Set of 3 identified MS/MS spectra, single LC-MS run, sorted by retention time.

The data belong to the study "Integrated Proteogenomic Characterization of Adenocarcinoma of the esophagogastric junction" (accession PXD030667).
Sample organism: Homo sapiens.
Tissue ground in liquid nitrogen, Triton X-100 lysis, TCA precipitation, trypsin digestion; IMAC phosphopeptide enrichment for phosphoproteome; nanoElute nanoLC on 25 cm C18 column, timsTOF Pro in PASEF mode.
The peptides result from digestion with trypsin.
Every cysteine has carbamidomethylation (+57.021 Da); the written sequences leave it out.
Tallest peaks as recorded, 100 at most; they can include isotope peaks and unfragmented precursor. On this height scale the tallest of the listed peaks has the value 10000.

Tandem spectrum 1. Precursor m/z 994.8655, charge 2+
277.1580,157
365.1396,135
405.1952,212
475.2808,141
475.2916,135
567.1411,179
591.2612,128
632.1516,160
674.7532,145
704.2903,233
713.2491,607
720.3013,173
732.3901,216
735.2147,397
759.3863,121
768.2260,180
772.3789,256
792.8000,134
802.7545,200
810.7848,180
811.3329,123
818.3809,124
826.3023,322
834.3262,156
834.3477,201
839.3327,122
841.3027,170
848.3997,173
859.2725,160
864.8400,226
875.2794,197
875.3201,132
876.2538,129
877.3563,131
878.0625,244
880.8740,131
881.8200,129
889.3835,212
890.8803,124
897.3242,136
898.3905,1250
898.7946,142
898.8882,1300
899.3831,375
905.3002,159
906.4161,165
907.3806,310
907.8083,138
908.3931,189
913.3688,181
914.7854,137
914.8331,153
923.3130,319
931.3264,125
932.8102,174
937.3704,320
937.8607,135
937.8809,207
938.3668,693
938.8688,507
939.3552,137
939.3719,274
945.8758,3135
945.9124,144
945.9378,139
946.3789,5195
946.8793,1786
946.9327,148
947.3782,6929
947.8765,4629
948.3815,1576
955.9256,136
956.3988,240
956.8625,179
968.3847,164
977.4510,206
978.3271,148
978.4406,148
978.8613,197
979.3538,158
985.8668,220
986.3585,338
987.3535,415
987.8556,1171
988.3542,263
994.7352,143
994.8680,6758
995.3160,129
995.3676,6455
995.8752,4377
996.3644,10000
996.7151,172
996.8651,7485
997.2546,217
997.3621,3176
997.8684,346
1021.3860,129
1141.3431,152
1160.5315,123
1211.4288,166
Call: [Gln->pyro-Glu]-QKMDS[Phospho]DEDEKEGEEEK
ID confidence: 0.99
Ions assigned: 405.1952 [y3]; 591.2612 [y5]; 720.3013 [y6]; 768.2260 [b6]; 826.3023 [y14-98^2]; 848.3997 [y7]; 875.3201 [y14^2]; 939.3552 [y15^2]; 945.8758 [p-98^2]; 946.3789 [p-98^2+i]; 946.8793 [p-98^2+2i]; 977.4510 [y8]; 985.8668 [p-18^2]; 986.3585 [p-17^2]; 994.8680 [p^2]; 995.3676 [p^2+i]; 995.8752 [p^2+2i]; 1141.3431 [b9]

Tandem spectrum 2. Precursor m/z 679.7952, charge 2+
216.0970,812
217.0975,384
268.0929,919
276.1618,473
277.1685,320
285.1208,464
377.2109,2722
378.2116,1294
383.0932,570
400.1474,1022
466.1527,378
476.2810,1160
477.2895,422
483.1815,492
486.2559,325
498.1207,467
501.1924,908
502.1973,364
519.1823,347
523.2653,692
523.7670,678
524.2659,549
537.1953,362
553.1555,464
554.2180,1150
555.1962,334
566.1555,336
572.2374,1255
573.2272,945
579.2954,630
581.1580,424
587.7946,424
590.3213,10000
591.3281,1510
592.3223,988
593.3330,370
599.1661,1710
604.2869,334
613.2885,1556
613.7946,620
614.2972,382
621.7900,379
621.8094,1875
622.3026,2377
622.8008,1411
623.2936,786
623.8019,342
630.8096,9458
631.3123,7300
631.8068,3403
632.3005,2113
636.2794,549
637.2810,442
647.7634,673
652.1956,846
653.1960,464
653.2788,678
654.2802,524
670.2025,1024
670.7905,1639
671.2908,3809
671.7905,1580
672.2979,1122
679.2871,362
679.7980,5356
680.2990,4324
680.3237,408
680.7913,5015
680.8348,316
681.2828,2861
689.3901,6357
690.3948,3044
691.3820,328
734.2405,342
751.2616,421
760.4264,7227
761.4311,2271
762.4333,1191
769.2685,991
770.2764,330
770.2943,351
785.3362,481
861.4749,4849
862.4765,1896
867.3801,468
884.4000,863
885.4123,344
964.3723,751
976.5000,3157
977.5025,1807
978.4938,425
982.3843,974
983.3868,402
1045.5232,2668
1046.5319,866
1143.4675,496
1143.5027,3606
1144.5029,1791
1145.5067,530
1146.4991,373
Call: SQS[Phospho]DTAVNVTTR
ID confidence: 0.99
Ions assigned: 216.0970 [b2]; 276.1618 [y2]; 285.1208 [b3-98]; 377.2109 [y3]; 378.2116 [y3+i]; 383.0932 [b3]; 400.1474 [b4-98]; 476.2810 [y4]; 498.1207 [b4]; 501.1924 [b5-98]; 502.1973 [b5-98+i]; 523.2653 [y10-98^2]; 523.7670 [y10-98^2+i]; 524.2659 [y10-98^2+2i]; 581.1580 [b5-18]; 590.3213 [y5]; 591.3281 [y5+i]; 599.1661 [b5]; 630.8096 [p-98^2]; 631.3123 [p-98^2+i]; 636.2794 [y11^2]; 652.1956 [b6-18]; 653.1960 [b6-18+i]; 670.2025 [b6]; 670.7905 [p-18^2]; 671.2908 [p-17^2]; 671.7905 [p-17^2+i]; 672.2979 [p-17^2+2i]; 679.7980 [p^2]; 680.2990 [p^2+i]; 689.3901 [y6]; 690.3948 [y6+i]; 751.2616 [b7-18]; 760.4264 [y7]; 761.4311 [y7+i]; 762.4333 [y7+2i]; 769.2685 [b7]; 770.2764 [b7+i]; 785.3362 [b8-98]; 861.4749 [y8]; 862.4765 [y8+i]; 884.4000 [b9-98]; 964.3723 [b9-18]; 976.5000 [y9]; 977.5025 [y9+i]; 982.3843 [b9]; 983.3868 [b9+i]; 1045.5232 [y10-98]; 1046.5319 [y10-98+i]; 1143.5027 [y10]; 1144.5029 [y10+i]; 1145.5067 [y10+2i]

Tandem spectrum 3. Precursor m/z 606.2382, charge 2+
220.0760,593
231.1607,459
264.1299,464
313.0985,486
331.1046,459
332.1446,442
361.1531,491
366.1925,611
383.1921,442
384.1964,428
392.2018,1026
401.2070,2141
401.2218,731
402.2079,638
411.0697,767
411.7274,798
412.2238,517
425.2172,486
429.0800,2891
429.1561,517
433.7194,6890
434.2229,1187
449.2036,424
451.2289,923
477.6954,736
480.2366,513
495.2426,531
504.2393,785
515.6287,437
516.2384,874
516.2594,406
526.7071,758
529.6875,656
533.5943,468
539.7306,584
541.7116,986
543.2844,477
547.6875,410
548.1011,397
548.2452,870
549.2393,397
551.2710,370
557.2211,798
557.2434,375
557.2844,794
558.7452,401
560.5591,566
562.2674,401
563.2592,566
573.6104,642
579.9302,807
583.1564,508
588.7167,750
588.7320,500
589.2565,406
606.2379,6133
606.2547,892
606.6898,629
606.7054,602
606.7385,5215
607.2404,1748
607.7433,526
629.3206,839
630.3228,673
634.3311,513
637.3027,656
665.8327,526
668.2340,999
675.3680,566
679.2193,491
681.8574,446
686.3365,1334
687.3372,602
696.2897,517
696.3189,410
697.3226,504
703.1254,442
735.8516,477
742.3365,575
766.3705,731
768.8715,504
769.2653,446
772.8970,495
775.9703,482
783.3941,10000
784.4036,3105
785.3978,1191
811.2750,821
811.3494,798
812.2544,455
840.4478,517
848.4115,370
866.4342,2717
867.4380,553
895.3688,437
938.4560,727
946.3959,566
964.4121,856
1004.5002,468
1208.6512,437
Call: CST[Phospho]PGLDPER
ID confidence: 0.98
Ions assigned: 220.0760 [a2]; 331.1046 [b3-98]; 383.1921 [y7-18^2]; 392.2018 [y7^2]; 401.2070 [y3]; 402.2079 [y3+i]; 411.0697 [b3-18]; 429.0800 [b3]; 433.7194 [y8-98^2]; 434.2229 [y8-98^2+i]; 516.2384 [y4]; 557.2434 [p-98^2]; 583.1564 [b5]; 606.2379 [p^2]; 629.3206 [y5]; 630.3228 [y5+i]; 686.3365 [y6]; 687.3372 [y6+i]; 766.3705 [y7-17]; 783.3941 [y7]; 784.4036 [y7+i]; 811.2750 [b7]; 866.4342 [y8-98]; 867.4380 [y8-98+i]; 946.3959 [y8-18]; 964.4121 [y8]